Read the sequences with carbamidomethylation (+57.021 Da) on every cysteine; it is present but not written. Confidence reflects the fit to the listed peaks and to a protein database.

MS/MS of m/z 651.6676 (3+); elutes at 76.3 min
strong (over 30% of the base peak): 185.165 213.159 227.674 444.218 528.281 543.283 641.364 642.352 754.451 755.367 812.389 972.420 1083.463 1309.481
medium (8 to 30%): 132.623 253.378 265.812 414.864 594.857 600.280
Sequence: LVEWIIVQCGPDVGRPD, 99%
Modified residues: only the fixed ones | Molecular formula: C87H137N23O26S | Monoisotopic mass: 1951.9826 Da | Mass error: -0.8 ppm | Bonds covered: 9 of 16 | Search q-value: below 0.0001 | Protein: Transgelin (TAGLN, Q01995) | Location: 30-46 | Measured neutral mass: 1951.981 Da | Termini: one end was not made by the enzyme | Stretches of unproven order: L1-V2, E3-W4, V7-Q8, P11-D12, G14-D17
Marked peaks: 185.165 [a2]; 213.159 [b2]; 444.218 [y4]; 528.281 [b4]; 543.283 [y5]; 600.280 [y11^2]; 641.364 [b5]; 754.451 [b6]; 755.367 [y7]; 812.389 [y8]; 972.420 [y9]

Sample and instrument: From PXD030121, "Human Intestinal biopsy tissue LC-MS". Source organism: Homo sapiens. Conditions of this sample: material: colon biopsy tissue; clinical group: severe ulcerative colitis; treatment: none (no infliximab history). For digestion, trypsin was used. How were the spectra acquired? On Orbitrap Exploris 480, using HCD.